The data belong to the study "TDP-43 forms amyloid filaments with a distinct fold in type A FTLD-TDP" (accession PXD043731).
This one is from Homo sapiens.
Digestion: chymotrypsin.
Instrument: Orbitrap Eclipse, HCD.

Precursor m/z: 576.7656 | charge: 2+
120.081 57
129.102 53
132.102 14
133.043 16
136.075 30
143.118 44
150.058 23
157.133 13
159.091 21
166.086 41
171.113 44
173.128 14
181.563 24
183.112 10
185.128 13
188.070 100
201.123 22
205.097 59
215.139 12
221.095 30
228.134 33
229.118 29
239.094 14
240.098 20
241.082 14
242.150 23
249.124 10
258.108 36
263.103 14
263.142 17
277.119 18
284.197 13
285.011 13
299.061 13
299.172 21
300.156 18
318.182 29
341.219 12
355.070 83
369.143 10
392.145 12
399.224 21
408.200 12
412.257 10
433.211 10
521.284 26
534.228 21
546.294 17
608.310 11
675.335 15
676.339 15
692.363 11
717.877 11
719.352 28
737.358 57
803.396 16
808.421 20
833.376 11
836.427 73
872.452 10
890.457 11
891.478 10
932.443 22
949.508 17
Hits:
  VALDFEQEMA	good, 95%
PTMs: none | Precursor mass error: -0.2 ppm | Backbone bonds with an ion: 7 of 9 | Observed mass: 1151.517 Da | Cleavage: one end was not made by the enzyme | Order not shown by the fragments: V1-A2, M9-A10
Assigned peaks:
221.095,y2
171.113,b2
284.197,b3
399.224,b4
546.294,b5
675.335,b6
803.396,b7
932.443,b8
143.118,a2
120.081,imm F